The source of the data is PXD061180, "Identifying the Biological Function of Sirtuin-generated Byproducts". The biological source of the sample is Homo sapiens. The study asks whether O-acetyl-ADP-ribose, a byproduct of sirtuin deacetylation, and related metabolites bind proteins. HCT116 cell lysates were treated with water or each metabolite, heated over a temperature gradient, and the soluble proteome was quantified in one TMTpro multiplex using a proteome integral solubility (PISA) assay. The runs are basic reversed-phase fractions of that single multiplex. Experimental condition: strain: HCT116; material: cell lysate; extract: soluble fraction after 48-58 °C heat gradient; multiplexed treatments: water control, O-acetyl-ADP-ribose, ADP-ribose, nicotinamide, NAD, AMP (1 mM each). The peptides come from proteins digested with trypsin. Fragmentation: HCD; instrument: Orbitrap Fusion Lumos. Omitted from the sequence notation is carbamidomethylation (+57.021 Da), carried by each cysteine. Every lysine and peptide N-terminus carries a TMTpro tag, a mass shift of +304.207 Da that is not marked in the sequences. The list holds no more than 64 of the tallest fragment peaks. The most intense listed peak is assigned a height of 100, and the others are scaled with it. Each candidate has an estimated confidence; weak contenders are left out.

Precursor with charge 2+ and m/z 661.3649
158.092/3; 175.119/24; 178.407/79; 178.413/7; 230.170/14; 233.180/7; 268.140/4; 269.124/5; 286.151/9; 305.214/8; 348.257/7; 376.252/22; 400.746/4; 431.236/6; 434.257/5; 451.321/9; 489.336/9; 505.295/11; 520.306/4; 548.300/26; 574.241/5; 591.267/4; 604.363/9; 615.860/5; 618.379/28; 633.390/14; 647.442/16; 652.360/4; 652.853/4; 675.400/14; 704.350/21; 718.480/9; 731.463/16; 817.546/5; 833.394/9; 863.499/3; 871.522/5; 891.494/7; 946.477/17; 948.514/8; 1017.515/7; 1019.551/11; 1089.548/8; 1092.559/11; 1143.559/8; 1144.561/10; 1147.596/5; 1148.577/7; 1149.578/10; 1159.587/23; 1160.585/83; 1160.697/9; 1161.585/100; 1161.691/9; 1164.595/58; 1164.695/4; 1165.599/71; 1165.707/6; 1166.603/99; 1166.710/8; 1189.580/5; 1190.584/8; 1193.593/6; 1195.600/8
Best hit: ALEICGAQR
Certainty: probable, 90%
Alternatives: ALEICQQR - unlikely, 5%
The fragments do not clearly separate these candidates.
Modifications: only the fixed ones
Calculated mass: 1320.7145 Da
Mass error: +0.6 ppm
Explained intensity: 22%
Protein: Testis-specific Y-encoded-like protein 1 (TSPYL1, Q9H0U9)
Neutral mass: 1320.715 Da
Order not fixed by the main ion series: none
Explained peaks (first sequence):
158.092/3 y1-17; 175.119/24 y1; 178.407/79 n/a; 178.413/7 n/a; 230.170/14 n/a; 233.180/7 n/a; 268.140/4 n/a; 269.124/5 n/a; 286.151/9 y2-17; 305.214/8 cleaved tag; 348.257/7 a1; 376.252/22 b1; 400.746/4 n/a; 431.236/6 y4; 434.257/5 n/a; 451.321/9 n/a; 489.336/9 b2; 505.295/11 n/a; 520.306/4 n/a; 548.300/26 n/a; 574.241/5 y5-17; 591.267/4 y5; 604.363/9 n/a; 615.860/5 n/a; 618.379/28 b3; 633.390/14 n/a; 647.442/16 n/a; 652.360/4 precursor-18^2; 652.853/4 precursor-17^2; 675.400/14 n/a; 704.350/21 y6; 718.480/9 n/a; 731.463/16 b4; 817.546/5 n/a; 833.394/9 y7; 863.499/3 a5; 871.522/5 n/a; 891.494/7 b5; 946.477/17 y8; 948.514/8 b6; 1017.515/7 n/a; 1019.551/11 b7; 1089.548/8 n/a; 1092.559/11 n/a; 1143.559/8 n/a; 1144.561/10 n/a; 1147.596/5 n/a; 1148.577/7 n/a; 1149.578/10 n/a; 1159.587/23 n/a; 1160.585/83 n/a; 1160.697/9 n/a; 1161.585/100 n/a; 1161.691/9 n/a; 1164.595/58 n/a; 1164.695/4 n/a; 1165.599/71 n/a; 1165.707/6 n/a; 1166.603/99 n/a; 1166.710/8 n/a; 1189.580/5 n/a; 1190.584/8 n/a; 1193.593/6 n/a; 1195.600/8 n/a